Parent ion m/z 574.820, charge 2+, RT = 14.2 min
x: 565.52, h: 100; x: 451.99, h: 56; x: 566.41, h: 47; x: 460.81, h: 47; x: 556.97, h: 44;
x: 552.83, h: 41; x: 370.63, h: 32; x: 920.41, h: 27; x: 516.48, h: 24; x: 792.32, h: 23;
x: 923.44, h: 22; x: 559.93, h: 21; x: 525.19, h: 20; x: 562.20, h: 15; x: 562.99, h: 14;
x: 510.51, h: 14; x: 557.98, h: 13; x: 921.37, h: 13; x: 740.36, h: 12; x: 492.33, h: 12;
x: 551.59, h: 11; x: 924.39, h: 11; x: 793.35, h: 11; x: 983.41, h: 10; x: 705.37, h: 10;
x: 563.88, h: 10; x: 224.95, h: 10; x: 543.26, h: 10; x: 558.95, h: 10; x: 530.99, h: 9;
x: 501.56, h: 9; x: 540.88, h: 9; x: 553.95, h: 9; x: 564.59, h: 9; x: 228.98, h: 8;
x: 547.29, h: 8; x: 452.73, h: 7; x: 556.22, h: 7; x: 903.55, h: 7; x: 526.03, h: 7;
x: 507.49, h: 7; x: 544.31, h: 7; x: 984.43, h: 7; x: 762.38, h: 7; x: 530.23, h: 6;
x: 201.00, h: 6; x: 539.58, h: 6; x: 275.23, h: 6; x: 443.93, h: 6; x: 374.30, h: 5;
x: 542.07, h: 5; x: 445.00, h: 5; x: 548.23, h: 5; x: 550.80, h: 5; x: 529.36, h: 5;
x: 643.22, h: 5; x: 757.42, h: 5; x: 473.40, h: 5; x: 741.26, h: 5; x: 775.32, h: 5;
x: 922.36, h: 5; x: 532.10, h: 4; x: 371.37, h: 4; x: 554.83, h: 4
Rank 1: VEQSMTVVKK [99%]
Formula: C49H89N13O16S | Explained intensity: 33% | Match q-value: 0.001 | Measured neutral mass: 1147.625 Da | Residues the ladder does not order: M5-T6
Ions assigned: a2 201.00, b2 228.98, y2 275.23, y3 374.30, b4 443.93, y8²⁺ 460.81, y4 473.40, y9²⁺ 525.19, y5-H2O 556.22, precursor-H2O²⁺ 565.52, y6 705.37, y7 792.32, y7 iso1 793.35, y8-NH3 903.55, y8 920.41, y8 iso1 921.37

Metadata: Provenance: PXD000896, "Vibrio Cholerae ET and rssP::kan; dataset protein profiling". The sample comes from Vibrio cholerae. Pooled culture supernatants (20 µg protein) run on 10% Bis-Tris gel, cut into ten segments, reduced, alkylated, trypsin-digested; nanoLC-MS/MS on NanoAcquity with LTQ Orbitrap Velos, data-dependent top-15 acquisition. Experimental condition: strain: N16961 (El Tor O1); material: culture supernatant; genotype: wild type; medium: LB broth; fraction: gel segment 10. The proteins underwent trypsin digestion. MS/MS acquired on LTQ Orbitrap Velos. MS2 resolution: low (0.5 m/z tolerance).